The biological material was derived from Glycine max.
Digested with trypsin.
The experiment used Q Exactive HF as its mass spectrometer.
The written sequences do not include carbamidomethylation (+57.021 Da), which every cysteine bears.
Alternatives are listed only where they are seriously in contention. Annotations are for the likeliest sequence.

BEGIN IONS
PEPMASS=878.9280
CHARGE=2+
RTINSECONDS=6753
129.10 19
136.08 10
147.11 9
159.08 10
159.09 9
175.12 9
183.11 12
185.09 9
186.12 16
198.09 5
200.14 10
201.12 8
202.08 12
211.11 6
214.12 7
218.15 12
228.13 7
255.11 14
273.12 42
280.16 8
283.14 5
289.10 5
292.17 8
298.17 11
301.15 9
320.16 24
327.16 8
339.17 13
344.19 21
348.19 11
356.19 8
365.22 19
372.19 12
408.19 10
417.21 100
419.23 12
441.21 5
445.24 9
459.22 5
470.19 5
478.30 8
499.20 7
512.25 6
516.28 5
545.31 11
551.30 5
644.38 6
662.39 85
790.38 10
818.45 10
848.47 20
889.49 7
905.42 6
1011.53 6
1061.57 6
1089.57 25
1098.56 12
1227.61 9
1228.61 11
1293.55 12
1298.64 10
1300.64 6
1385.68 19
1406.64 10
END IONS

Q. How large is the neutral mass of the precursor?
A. The m/z less the proton mass (1.00728), all multiplied by 2, is 1755.841 Da.

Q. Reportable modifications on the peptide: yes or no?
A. No, there is none to report.

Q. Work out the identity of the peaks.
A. 129.10 (y1-H2O) | 136.08 (immonium Y) | 147.11 (y1) | 159.08 (b2) | 159.09 (immonium W) | 185.09 (internal-PS) | 186.12 (internal-NV-CO) | 200.14 (y2-H2O) | 201.12 (y2-NH3) | 202.08 (internal-SN) | 214.12 (internal-NV) | 218.15 (y2) | 255.11 (b3-H2O) | 273.12 (b3) | 280.16 (internal-PSL-H2O) | 283.14 (internal-SNV-H2O) | 298.17 (internal-PSL) | 301.15 (internal-SNV) | 344.19 (a4) | 348.19 (y3-NH3) | 365.22 (y3) | 372.19 (b4) | 419.23 (internal-SLFA) | 441.21 (b5-H2O) | 445.24 (internal-PSLF) | 459.22 (b5) | 478.30 (y4) | 512.25 (b6-H2O) | 516.28 (internal-PSLFA) | 644.38 (y6-H2O) | 662.39 (y6) | 848.47 (y7) | 1011.53 (y8) | 1098.56 (y9) | 1227.61 (y10) | 1228.61 (y10+i) | 1298.64 (y11) | 1385.68 (y12)

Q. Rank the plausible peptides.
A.
  ASNVSAESYWPSLFAK: 0.99
Probable co-eluting peptide: QVQCISFIAYKPPGF/2 at m/z 877.95, with 228.13 (b2) | 320.16 (y3) | 356.19 (b3) | 417.21 (y4) | 545.31 (y5)